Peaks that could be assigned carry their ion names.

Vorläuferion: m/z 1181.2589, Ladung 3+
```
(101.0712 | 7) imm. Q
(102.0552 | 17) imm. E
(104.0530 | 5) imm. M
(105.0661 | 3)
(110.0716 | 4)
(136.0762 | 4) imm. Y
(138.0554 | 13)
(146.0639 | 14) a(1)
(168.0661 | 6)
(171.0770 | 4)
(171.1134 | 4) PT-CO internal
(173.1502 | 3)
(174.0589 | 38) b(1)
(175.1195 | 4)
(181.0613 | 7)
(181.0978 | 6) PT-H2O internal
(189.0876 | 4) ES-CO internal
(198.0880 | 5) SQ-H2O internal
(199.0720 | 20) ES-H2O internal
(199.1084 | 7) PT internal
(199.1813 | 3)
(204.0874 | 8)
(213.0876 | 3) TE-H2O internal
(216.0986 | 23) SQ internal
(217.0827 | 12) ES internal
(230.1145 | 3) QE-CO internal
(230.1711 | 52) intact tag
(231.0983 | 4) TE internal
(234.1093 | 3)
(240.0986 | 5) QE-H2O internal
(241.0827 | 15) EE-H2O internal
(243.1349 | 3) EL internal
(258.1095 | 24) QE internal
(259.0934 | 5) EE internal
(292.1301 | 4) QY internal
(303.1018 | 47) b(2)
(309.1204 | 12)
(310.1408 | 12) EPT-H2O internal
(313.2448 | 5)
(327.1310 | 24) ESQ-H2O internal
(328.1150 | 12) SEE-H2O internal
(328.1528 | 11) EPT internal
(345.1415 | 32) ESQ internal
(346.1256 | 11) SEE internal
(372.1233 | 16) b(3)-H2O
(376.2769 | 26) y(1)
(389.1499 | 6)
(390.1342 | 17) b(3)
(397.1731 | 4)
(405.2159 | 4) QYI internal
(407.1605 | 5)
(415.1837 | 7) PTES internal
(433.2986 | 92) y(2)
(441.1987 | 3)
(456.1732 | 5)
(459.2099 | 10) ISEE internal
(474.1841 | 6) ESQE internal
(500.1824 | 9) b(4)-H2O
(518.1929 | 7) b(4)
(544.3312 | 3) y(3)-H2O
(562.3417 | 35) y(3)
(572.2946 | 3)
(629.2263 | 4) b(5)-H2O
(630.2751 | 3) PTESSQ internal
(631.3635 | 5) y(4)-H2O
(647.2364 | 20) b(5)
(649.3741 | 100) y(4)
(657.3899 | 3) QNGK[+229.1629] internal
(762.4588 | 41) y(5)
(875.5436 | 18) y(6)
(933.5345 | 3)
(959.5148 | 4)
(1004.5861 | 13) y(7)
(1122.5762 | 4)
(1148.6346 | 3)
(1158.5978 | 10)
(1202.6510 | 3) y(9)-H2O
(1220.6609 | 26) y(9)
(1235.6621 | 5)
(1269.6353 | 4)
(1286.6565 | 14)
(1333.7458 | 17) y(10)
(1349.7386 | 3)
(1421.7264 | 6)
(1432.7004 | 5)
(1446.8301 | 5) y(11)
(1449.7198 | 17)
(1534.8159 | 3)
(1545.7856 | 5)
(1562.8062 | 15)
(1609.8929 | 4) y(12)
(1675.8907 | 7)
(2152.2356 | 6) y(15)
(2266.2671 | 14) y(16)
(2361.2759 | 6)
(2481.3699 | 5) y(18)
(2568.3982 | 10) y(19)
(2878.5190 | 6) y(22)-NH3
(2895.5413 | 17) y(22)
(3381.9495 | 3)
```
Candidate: [+42.0106]-MESQEPTESSQNGK[+229.1629]QYIISEELISEGK[+229.1629] (firm, 99%)
Elemental formula: C145[13C]8H247N35[15N]2O56S | Theoretical neutral mass: 3540.7547 Da | Precursor error: +0.0 ppm | Matched intensity: 82% | Bonds covered: 20 of 26 | Protein: ADP-sugar pyrophosphatase (NUDT5, Q9UKK9) | Residues: 1-27 | Measured neutral mass: 3540.755 Da | Order not shown by the fragments: P6-E8, S10-Q11, G13-Q15, S19-E20

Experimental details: The sample under study is from Homo sapiens. Recorded for this sample: strain: iPSC line with NKX2-1 GFP and SFTPC tdTomato reporters; material: iPSC-derived alveolar epithelial type 2 cells; genotype: doxycycline-inducible KRAS G12D in AAVS1; extract: whole proteome; tmt mix: doxycycline vs vehicle. Enzyme: trypsin. Measured on Q Exactive HF-X. Note that fragments of known charge are reported as if singly charged.